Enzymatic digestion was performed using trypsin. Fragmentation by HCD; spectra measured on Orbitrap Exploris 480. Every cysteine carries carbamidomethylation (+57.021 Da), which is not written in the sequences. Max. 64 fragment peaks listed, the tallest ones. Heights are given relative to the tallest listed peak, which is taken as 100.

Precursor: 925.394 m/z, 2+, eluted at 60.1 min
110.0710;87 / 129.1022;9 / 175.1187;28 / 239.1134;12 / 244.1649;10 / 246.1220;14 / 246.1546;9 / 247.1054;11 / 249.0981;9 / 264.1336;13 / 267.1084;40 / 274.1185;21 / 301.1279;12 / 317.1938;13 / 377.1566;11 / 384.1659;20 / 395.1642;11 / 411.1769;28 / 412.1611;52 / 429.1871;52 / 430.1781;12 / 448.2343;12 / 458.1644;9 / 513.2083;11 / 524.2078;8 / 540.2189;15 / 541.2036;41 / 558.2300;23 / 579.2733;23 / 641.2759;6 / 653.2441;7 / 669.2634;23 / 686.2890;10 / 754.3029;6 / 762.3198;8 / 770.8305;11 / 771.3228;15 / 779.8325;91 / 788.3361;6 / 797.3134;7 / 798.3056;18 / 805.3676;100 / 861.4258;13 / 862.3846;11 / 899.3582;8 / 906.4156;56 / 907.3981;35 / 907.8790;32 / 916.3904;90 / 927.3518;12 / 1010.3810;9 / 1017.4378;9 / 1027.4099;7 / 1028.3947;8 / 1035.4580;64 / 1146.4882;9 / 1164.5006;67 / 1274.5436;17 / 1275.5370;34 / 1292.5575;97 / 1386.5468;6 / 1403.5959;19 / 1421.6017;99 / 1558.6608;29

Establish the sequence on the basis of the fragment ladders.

Neutral mass 1848.773 Da (precursor m/z 925.394, 2+).

The y-ion series, read from the C-terminus, with a start of 19.018 (water plus a proton):
y1 175.1187: +156.1009 = R
y2 246.1546: +71.0359 = A
y3 317.1938: +71.0392 = A
y4 448.2343: +131.0405 = M
y5 579.2733: +131.0390 = M
y7 805.3676: +226.0943 = a gap, perhaps E + P
y8 906.4156: +101.0480 = T
y9 1035.4580: +129.0424 = E
y10 1164.5006: +129.0426 = E
y11 1292.5575: +128.0569 = Q
y12 1421.6017: +129.0442 = E
y13 1558.6608: +137.0591 = H
From the end of the y ladder to the whole peptide (MH+): 291.12 = a gap, perhaps Q + Y

For the b series, read from the N-terminus and start from a proton (1.007):
b? 429.1871: +428.1798 = a gap that this step does not resolve
b? 558.2300: +129.0429 = E
b? 686.2890: +128.0590 = Q

The steps fix [291.12]HEQEET[226.0943]MMAAR, where a mass stands for residues that they leave open.

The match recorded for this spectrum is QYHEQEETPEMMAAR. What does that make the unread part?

291.12 = QY (calculated 291.122)
226.0943 = PE (calculated 226.095)
Its calculated mass is 1848.777 Da, and the precursor gives 1848.773.

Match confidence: almost certain
Peaks accounted for:
175.1187: y1 +R
246.1546: y2 +A
317.1938: y3 +A
448.2343: y4 +M
579.2733: y5 +M
805.3676: y7 +PE
906.4156: y8 +T
1035.4580: y9 +E
1164.5006: y10 +E
1292.5575: y11 +Q
1421.6017: y12 +E
1558.6608: y13 +H
779.8325: y13²⁺
429.1871: b3 +QYH
558.2300: b4 +E
686.2890: b5 +Q
788.3361: y7-NH3
1146.4882: y10-H2O
1274.5436: y11-H2O
1275.5370: y11-NH3
1403.5959: y12-H2O
770.8305: y13-H2O²⁺
771.3228: y13-NH3²⁺
274.1185: b2-H2O
411.1769: b3-H2O
412.1611: b3-NH3
540.2189: b4-H2O
541.2036: b4-NH3
669.2634: b5-NH3
797.3134: b6-H2O
798.3056: b6-NH3
927.3518: b7-NH3
1027.4099: b8-H2O
1028.3947: b8-NH3
264.1336: a2
916.3904: precursor-H2O²⁺
239.1134: HE-CO internal
249.0981: HE-H2O internal
267.1084: HE internal
301.1279: YH internal
377.1566: HEQ-H2O internal
395.1642: HEQ internal
524.2078: HEQE internal
110.0710: imm. H